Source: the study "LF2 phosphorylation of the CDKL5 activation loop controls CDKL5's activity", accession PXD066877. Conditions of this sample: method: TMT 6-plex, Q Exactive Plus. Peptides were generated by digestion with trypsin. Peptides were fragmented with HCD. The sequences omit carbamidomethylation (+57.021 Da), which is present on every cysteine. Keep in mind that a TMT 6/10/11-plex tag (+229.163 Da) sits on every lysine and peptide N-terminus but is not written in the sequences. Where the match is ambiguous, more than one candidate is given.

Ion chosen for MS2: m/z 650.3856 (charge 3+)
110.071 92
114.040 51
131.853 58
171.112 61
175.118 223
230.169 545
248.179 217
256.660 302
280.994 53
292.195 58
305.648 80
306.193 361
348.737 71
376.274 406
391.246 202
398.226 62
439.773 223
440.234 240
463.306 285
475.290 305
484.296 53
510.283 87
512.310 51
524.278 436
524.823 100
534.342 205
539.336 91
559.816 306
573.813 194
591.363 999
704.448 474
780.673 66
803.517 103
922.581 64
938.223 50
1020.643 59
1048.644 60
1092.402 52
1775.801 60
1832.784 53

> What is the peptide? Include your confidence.
RGS(ph)VLGPAVVIGASK (99%)

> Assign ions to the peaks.
171.112 internal LG, 230.169 tag ion, 256.660 b3-H3PO4++, 305.648 b3++, 306.193 b4-H3PO4++, 376.274 y1, 391.246 b6-H3PO4++, 439.773 b7-H3PO4++, 440.234 b6++, 463.306 y2, 475.290 b8-H3PO4++, 512.310 b3-H3PO4, 524.278 b8++, 524.823 b9-H3PO4++, 534.342 y3, 573.813 b9++, 591.363 y4, 704.448 y5, 803.517 y6, 1048.644 b9-H3PO4

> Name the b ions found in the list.
b3, b6, b8 and b9.

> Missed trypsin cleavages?
1 found, after R1.